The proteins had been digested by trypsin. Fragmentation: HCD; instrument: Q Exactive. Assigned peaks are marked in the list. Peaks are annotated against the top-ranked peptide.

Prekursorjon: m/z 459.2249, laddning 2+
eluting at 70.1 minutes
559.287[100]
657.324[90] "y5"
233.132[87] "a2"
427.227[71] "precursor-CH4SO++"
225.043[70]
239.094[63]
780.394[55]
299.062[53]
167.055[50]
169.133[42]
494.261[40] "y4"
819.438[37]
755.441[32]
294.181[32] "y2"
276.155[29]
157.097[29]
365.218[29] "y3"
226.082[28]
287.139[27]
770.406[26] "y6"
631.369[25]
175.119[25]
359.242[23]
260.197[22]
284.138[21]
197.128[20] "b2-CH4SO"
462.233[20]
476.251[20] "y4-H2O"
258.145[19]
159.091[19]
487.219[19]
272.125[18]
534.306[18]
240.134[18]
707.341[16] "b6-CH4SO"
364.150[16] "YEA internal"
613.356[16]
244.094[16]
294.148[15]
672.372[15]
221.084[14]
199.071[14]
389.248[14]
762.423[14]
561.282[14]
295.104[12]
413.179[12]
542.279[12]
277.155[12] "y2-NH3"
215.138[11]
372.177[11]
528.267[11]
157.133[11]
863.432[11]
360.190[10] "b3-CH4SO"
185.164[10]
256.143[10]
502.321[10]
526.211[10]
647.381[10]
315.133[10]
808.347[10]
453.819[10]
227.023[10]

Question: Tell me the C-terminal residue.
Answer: Lysine, symbol K.

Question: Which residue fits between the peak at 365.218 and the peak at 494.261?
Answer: They sit 129.043 apart, and that matches glutamate (E) (residue mass 129.043).

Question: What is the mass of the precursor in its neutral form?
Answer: 916.435 Da = 2 × (m/z − 1.00728).

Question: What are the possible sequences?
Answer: M[Oxidation]LYEAFK [0.99]